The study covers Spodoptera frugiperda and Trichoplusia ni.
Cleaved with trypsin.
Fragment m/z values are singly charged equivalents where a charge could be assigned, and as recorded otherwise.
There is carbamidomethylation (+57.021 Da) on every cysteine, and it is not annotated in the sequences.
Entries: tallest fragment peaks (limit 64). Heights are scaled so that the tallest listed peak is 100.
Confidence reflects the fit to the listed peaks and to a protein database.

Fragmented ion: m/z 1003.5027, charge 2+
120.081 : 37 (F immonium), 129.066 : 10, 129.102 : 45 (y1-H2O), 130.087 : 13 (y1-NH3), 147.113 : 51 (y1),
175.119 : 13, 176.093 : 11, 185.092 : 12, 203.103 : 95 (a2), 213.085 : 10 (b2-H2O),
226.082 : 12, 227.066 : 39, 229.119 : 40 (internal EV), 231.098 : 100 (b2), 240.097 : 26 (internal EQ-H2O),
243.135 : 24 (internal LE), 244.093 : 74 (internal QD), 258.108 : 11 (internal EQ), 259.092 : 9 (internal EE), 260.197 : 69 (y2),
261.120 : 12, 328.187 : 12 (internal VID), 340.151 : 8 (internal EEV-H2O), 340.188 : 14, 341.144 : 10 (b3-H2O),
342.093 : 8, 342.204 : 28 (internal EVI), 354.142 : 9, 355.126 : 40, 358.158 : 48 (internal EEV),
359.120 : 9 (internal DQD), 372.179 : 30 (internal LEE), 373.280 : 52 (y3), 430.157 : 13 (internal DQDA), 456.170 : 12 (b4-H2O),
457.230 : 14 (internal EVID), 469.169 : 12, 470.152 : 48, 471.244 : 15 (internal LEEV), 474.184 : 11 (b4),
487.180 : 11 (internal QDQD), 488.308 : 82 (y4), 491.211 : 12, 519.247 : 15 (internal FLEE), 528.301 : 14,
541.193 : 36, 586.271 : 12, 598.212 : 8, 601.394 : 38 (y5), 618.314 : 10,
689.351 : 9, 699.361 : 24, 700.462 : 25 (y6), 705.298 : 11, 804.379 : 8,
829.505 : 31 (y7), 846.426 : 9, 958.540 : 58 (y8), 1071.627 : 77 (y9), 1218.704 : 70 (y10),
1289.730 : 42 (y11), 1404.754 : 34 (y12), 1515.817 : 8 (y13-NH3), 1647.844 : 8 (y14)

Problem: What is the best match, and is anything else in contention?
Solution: TEQDQDAFLEEVIDILK (99%)

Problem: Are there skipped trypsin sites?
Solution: No missed sites.

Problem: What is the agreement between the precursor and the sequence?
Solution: m/z calculated: 1003.5019. Resulting error: +0.8 ppm.

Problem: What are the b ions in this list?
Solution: b2 and b4.